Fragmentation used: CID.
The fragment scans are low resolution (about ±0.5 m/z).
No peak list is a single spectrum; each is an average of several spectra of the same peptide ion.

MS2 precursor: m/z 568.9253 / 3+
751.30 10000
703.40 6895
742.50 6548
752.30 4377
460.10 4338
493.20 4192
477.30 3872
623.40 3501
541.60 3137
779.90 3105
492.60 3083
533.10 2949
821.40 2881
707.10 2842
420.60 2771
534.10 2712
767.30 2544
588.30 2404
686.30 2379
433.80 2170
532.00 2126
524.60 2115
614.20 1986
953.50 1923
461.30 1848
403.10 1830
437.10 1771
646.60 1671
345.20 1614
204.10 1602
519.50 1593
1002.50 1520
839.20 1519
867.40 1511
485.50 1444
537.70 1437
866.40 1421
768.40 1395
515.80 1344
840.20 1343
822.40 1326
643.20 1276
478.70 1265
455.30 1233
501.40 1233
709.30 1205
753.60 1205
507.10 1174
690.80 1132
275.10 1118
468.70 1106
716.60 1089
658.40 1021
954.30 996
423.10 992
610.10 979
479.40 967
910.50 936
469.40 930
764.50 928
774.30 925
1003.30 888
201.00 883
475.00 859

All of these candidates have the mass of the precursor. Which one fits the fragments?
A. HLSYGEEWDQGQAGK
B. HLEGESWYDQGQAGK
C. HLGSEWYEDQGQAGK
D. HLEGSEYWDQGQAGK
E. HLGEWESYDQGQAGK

Answer E: HLGEWESYDQGQAGK. The matched b and y ions number 11 for A, 16 for B, 13 for C, 13 for D and 20 for E.

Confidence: secure
Ions assigned: 751.30 [b13 2+]; 703.40 [y7]; 742.50 [b13-H2O 2+]; 460.10 [y5]; 477.30 [y9 2+]; 623.40 [b5 or b10 2+]; 541.60 [y10 2+]; 779.90 [b14 2+]; 420.60 [b7 2+]; 588.30 [y6]; 433.80 [y8 2+]; 953.50 [y9]; 461.30 [y5 M+1]; 403.10 [y4]; 437.10 [b4]; 204.10 [y2]; 1002.50 [b8]; 866.40 [y8]; 275.10 [y3]